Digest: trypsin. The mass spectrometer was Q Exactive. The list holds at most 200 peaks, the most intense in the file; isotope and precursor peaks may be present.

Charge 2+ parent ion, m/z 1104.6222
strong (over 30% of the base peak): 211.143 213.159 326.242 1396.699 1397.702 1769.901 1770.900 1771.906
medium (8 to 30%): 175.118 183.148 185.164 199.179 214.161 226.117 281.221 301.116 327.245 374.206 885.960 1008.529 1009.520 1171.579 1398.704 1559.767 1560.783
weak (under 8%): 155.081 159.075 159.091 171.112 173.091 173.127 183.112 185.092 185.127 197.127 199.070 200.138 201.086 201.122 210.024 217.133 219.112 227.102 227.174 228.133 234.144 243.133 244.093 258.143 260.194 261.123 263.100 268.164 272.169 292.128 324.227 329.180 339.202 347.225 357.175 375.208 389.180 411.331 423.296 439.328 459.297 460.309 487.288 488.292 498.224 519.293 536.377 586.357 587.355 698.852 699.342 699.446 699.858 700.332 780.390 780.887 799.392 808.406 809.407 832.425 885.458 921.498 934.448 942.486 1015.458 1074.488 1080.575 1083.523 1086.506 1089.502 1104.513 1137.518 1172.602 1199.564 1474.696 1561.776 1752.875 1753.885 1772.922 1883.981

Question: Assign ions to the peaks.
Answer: 175.118 (y1 +R), 519.293 (y5), 808.406 (y8 +STT), 921.498 (y9 +I), 1008.529 (y10 +S), 1171.579 (y11 +Y), 1396.699 (y13 +PQ), 698.852 (y13^2), 1559.767 (y14 +Y), 780.390 (y14^2), 1769.901 (y16 +PL), 885.458 (y16^2), 213.159 (b2 +LV), 326.242 (b3 +I), 439.328 (b4 +I), 536.377 (b5 +P), 1752.875 (y16-17), 185.164 (a2), 411.331 (a4), 159.075 (int TG), 173.127 (int SI-28), 183.112 (int SI-18), 183.148 (int IP-28), 199.179 (int II-28), 201.122 (int SI), 211.143 (int IP), 226.117 (int PQ), 227.174 (int II), 261.123 (int YP), 292.128 (int QY), 324.227 (int IIP), 374.206 (int PLY), 389.180 (int YPQ), 423.296 (int VIIP), 487.288 (int IPLY), 214.161 (b2 isotope), 327.245 (b3 isotope), 375.208 (int PLY isotope), 488.292 (int IPLY isotope), 809.407 (y8 isotope), 885.960 (y16^2 isotope), 1397.702 (y13 isotope), 1398.704 (y13 2nd isotope), 1560.783 (y14 isotope), 1561.776 (y14 2nd isotope), 1753.885 (y16-17 isotope), 1770.900 (y16 isotope), 1771.906 (y16 2nd isotope), 1772.922 (y16 3rd isotope)

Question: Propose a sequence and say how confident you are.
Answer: LVIIPLYPQYSISTTGSSIR 0.99

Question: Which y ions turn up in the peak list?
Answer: y1, y5, y8, y9, y10, y11, y13, y14 and y16.

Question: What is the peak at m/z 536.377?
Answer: The peak at m/z 536.377 is the ion b5, which here means the first 5 residues (LVIIP), charge 1+.

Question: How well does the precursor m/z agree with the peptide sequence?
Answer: Error in ppm: +4.4 (calculated m/z 1104.6174).

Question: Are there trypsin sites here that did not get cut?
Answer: Missed sites: 0.